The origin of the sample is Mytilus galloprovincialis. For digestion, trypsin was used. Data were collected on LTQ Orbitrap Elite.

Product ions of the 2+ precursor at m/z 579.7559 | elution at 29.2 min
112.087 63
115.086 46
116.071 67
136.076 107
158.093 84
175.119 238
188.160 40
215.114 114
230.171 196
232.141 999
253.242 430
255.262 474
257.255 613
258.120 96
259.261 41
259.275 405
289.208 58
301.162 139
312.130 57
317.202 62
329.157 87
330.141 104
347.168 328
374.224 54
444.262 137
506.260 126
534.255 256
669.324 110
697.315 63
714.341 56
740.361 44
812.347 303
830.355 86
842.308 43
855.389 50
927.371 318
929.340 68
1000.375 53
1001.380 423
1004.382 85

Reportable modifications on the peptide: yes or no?
Yes. Modification list: a TMT 6/10/11-plex tag on the N-terminus, carbamidomethylation on C3 and deamidation on N6.

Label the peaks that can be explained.
112.087 is imm(R-NH3), 136.076 is imm(Y), 158.093 is y1-NH3, 175.119 is y1, 215.114 is y2-NH3, 230.171 is tag ion, 232.141 is y2, 289.208 is a1, 317.202 is b1, 329.157 is y3-H2O, 330.141 is y3-NH3, 347.168 is y3, 374.224 is b2, 506.260 is a3, 534.255 is b3, 669.324 is a4, 697.315 is b4, 812.347 is b5, 842.308 is y7, 927.371 is b6

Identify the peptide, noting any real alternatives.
{"(+229.16)-SGC(+57.02)YDN(+0.98)GR": 0.99}

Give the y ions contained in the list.
y1, y2, y3 and y7.

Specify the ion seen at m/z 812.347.
The peak at m/z 812.347 comes from b5, that is, the first 5 residues (SGCYD), charge 1+.

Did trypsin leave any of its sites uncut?
No missed sites.

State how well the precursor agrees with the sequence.
From the calculated m/z, 579.7560, an error of -0.2 ppm follows.